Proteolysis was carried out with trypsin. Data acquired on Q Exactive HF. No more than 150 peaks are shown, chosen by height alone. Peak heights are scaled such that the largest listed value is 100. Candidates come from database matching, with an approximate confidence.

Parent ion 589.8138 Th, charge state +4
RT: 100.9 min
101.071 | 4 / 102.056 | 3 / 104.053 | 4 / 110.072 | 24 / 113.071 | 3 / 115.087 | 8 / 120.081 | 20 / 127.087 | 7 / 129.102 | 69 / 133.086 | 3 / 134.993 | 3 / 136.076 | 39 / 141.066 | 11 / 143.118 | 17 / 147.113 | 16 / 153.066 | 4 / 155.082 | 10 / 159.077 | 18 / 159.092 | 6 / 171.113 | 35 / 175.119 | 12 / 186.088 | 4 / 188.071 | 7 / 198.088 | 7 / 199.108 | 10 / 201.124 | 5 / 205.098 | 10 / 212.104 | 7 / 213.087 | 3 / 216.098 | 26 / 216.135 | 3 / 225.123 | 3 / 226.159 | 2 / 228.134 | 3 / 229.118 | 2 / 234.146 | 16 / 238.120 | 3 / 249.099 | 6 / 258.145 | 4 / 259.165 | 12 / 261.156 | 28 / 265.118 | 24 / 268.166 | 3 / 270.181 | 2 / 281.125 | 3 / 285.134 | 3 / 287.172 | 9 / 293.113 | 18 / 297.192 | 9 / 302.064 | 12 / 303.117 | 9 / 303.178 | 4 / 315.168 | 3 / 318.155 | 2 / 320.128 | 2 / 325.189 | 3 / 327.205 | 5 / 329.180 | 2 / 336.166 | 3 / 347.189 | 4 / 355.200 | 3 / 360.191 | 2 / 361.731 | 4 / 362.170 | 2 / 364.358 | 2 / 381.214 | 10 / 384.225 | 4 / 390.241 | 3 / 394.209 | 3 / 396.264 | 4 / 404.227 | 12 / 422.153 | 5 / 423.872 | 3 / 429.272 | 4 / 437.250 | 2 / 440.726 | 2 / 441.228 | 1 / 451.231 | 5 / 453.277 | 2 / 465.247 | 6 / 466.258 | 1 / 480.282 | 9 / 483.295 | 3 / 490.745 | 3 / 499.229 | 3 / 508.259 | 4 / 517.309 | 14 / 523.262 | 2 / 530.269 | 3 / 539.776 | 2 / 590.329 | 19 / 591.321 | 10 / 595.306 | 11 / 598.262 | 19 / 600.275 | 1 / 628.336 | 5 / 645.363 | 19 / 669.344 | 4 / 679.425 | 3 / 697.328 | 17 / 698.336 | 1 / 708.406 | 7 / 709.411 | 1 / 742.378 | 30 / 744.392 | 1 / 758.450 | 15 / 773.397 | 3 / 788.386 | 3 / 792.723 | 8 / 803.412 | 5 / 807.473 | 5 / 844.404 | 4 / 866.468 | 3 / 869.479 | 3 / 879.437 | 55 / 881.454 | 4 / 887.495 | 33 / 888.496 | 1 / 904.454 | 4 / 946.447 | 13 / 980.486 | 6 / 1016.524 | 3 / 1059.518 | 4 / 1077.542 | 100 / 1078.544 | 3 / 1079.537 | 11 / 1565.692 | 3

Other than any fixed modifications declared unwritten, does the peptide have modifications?
No modifications to list.

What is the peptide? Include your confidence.
ASGPGLKPTGVSAGVPTHFDVFSK
Posterior probability: 99%

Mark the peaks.
  110.07 imm(H)
  120.08 imm(F)
  129.10 y_1-H2O
  141.07 b_2-H2O
  147.11 y_1
  159.08 b_2
  198.09 b_3-H2O
  212.10 GPG internal
  216.10 b_3
  216.14 y_2-H2O
  228.13 AGV internal
  234.15 y_2
  258.15 TGV internal
  268.17 PGL internal
  315.17 GVSA internal
  318.16 PTH-H2O internal
  325.19 GPGL internal
  327.21 KPT internal
  336.17 PTH internal
  355.20 PTGV internal
  362.17 FDV internal
  381.21 y_3
  384.23 KPTG internal
  396.26 PGLK internal
  465.25 b_6-H2O
  480.28 y_4
  490.75 y_8++
  499.23 HFDV internal
  530.27 y_9-H2O++
  595.31 y_5
  598.26 PTHFD internal
  697.33 PTHFDV internal
  698.34 PTHFDV internal 13C
  708.41 b_8
  709.41 b_8 13C
  742.38 y_6
  866.47 b_10
  879.44 y_7
  881.45 b_19++
  980.49 y_8
  1059.52 y_9-H2O
  1077.54 y_9
  1078.54 y_9 13C

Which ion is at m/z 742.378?
The identity of the m/z 742.378 peak is y_6: the last 6 residues (FDVFSK), charge 1+.

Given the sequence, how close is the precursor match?
Calculated m/z 589.8129 implies an error of +1.6 ppm.

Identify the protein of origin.
Putative actin-binding cytoskeleton protein filamin (A0A4D5RMD3), residues 379 to 402 (other genes whose proteins hold it: 1).